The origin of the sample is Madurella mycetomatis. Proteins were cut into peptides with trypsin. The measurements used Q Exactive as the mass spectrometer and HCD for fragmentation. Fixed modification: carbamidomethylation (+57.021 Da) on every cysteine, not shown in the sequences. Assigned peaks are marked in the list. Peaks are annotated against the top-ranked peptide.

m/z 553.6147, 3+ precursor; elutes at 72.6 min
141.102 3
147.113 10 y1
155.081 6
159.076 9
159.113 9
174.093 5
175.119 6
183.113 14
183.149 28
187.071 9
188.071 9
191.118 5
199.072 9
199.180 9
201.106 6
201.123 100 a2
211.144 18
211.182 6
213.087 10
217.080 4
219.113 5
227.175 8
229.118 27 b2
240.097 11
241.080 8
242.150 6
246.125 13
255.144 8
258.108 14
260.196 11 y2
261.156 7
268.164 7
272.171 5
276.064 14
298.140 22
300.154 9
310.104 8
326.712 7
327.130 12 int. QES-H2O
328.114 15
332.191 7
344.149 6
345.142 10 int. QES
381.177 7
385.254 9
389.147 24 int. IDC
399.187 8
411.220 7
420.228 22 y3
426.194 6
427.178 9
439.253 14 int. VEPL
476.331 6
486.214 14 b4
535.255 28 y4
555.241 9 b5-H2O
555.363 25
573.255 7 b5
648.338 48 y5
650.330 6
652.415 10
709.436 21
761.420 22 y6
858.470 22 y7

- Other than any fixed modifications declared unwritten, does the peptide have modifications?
  No, none to report.

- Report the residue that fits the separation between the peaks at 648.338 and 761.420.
  The residue mass of leucine or isoleucine (L/I) is 113.084, which matches the gap of 113.082.

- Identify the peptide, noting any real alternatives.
  DLQESVEPLIDCIK
Reliability: secure

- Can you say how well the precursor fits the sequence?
  The calculated m/z is 553.6150, so the error is -0.6 ppm.

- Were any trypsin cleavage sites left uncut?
  No missed sites.

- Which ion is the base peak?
  The peak at m/z 201.123 is the ion a2, which here means the first 2 residues (DL), charge 1+, minus CO.

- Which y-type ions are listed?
  y1, y2, y3, y4, y5, y6 and y7.